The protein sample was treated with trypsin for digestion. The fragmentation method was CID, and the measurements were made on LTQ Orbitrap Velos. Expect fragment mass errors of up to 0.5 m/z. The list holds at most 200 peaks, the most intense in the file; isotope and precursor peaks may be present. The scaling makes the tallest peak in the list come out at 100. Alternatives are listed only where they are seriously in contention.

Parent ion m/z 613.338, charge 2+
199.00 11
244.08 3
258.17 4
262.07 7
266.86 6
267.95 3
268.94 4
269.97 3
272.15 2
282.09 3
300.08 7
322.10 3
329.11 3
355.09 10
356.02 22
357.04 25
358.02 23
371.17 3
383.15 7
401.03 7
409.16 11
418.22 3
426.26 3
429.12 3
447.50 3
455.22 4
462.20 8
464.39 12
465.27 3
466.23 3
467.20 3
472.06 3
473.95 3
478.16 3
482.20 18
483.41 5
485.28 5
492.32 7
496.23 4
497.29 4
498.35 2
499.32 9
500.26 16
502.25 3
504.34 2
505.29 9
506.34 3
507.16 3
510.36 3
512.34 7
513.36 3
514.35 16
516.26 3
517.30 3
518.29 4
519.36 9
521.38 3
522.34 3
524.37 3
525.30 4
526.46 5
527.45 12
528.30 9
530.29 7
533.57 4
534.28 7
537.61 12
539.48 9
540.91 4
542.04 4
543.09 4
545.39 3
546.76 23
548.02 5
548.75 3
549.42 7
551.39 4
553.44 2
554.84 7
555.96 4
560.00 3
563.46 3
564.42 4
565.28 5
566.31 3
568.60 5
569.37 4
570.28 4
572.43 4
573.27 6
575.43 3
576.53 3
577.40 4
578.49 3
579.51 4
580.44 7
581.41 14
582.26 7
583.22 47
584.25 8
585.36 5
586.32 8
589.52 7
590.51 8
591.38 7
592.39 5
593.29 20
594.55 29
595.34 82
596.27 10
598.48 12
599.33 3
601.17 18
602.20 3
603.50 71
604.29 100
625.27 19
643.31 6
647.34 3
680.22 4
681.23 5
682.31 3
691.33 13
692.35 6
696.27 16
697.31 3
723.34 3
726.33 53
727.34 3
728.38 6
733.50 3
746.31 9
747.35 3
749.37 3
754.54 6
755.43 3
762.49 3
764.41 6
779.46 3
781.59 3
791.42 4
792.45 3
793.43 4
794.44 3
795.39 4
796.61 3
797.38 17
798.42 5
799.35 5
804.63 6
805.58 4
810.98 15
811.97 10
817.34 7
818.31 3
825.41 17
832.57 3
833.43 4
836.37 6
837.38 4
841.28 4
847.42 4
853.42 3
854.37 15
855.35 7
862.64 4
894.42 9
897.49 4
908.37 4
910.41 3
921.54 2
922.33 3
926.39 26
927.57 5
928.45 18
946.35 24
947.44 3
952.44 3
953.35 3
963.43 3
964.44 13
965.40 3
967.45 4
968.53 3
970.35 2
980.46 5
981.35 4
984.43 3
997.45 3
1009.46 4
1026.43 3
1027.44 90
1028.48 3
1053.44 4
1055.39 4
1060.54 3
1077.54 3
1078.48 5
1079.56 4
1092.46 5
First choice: VVTTVTYSLKD
Certainty: high
Also possible: none
PTMs: none; Molecular formula: C55H92N12O19; Calculated monoisotopic mass: 1224.6602 Da; Matched intensity: 31%; Stretches of unproven order: S8-L9, K10-D11
Peak annotations:
199.00	b2
262.07	y2
272.15	a3
383.15	b4-H2O
462.20	y4
482.20	b5-H2O
500.26	b5
514.35	y9(2+)
583.22	b6-H2O
584.25	b6-H2O iso1
601.17	b6
602.20	b6 iso1
604.29	precursor-H2O(2+)
625.27	y5
726.33	y6
727.34	y6 iso1
746.31	b7-H2O
747.35	b7-H2O iso1
764.41	b7
825.41	y7
833.43	b8-H2O
926.39	y8
927.57	y8 iso1
964.44	b9
965.40	b9 iso1
1027.44	y9
1028.48	y9 iso1